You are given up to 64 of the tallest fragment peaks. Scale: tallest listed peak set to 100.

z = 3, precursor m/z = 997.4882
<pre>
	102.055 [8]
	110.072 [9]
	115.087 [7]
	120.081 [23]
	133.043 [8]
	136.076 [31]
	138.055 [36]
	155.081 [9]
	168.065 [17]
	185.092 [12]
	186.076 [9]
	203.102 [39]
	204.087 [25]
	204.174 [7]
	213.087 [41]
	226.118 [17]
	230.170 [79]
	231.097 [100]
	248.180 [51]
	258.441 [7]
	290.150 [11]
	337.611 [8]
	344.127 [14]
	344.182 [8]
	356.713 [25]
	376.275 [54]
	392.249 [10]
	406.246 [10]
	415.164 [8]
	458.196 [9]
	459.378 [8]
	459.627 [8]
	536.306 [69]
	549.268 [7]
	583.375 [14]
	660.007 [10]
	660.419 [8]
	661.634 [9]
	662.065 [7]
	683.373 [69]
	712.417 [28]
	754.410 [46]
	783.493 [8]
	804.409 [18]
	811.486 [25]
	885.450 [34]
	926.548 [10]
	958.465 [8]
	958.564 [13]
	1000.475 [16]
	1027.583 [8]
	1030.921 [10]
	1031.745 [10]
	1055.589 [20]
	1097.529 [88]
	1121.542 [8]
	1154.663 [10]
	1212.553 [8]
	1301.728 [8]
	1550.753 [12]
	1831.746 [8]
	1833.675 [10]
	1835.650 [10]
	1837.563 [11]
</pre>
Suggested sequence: TELPQK(tmt)EVFSSSDTDPDMAFC(cam)K(tmt)
Probability correct: 99%
Runners-up: -
PTMs: a TMT 6/10/11-plex tag on K6, carbamidomethylation on C21 and a TMT 6/10/11-plex tag on K22 | Formula: C124[13C]8H206N28[15N]2O44S2 | Monoisotopic mass: 2989.4455 Da | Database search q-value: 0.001 | Species: Mus musculus
Identified fragments:
376.275 y1
536.306 y2
683.373 y3
754.410 y4
885.450 y5
1000.475 y6
1097.529 y7
549.268 y7(2+)
1212.553 y8
231.097 b2
344.182 b3
926.548 b6
1055.589 b7
1154.663 b8
1301.728 b9
213.087 b2-H2O
203.102 a2
226.118 internal-PQ
344.127 internal-PDM
415.164 internal-PDMA
583.375 internal-PQK(tmt)
712.417 internal-PQK(tmt)E
811.486 internal-PQK(tmt)EV
102.055 imm. E
120.081 imm. F
133.043 imm. C(cam)
230.170 whole tag

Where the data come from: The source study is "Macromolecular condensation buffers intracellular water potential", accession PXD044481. The biological material was derived from Mus musculus. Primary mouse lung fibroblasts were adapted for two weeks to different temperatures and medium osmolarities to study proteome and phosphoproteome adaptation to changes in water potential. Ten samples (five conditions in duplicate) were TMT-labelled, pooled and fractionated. Sample details: material: primary lung fibroblasts; tmt channels: control, hypoosmotic, hyperosmotic, low temperature, high temperature (duplicates) mixed in one run. enzyme=trypsin. Spectra from Q Exactive, fragmentation method HCD.